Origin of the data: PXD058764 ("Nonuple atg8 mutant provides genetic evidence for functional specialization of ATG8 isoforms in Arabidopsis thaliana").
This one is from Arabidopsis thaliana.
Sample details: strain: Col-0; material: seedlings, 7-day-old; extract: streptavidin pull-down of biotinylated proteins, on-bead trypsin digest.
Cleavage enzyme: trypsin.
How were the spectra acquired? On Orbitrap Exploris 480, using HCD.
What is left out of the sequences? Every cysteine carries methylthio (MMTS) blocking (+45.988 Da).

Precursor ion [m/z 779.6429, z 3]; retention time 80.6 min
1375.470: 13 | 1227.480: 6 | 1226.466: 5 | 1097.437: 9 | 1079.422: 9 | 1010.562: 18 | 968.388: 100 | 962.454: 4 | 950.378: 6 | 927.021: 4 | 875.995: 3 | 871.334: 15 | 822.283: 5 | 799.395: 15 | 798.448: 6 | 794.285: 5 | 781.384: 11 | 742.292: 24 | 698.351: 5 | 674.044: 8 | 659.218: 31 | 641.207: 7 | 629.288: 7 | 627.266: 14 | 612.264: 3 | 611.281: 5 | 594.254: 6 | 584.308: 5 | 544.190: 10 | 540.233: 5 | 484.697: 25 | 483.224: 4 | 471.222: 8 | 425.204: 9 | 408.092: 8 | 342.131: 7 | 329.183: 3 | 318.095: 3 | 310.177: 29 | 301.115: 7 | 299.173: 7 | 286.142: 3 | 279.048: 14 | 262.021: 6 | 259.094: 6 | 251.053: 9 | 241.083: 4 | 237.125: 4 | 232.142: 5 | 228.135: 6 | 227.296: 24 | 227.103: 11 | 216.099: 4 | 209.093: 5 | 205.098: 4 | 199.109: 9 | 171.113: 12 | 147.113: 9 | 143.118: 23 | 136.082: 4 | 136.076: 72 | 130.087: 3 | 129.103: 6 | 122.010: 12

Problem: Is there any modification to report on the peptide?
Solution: No.

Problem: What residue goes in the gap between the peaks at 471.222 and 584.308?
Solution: The spacing of 113.086 matches leucine or isoleucine (L/I), whose residue mass is 113.084.

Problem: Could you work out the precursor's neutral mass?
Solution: 2335.907 Da, from (m/z − 1.00728) × 3.

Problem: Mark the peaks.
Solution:
y1-H2O 129.103
y1-NH3 130.087
imm. Y 136.076
a2 143.118
y1 147.113
b2 171.113
EP-CO internal 199.109
EP-H2O internal 209.093
NT internal 216.099
EP internal 227.103
VQ internal 228.135
EE-H2O internal 241.083
CE-CO internal 251.053
EE internal 259.094
CE internal 279.048
GDL internal 286.142
b3 299.173
QGD internal 301.115
y2 310.177
DSD internal 318.095
LNT internal 329.183
PED internal 342.131
CEE internal 408.092
y3 425.204
b5 471.222
y8(2+) 484.697
y4 540.233
PEDSD internal 544.190
b6 584.308
y5 627.266
PEDSDD internal 659.218
b7 698.351
y6 742.292
b8-H2O 781.384
b8 799.395
y7 871.334
y8-H2O 950.378
b9 962.454
y8 968.388
y9-H2O 1079.422
y9 1097.437
y10 1226.466
y10 M+1 1227.480
y11 1375.470

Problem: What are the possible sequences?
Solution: AVQGDLNTYCEEPEDSDDYK
Assignment confidence: 99%

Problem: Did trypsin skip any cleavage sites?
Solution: Count: 0.

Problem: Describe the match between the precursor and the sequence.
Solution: Calculated m/z: 779.6438; error: -1.2 ppm.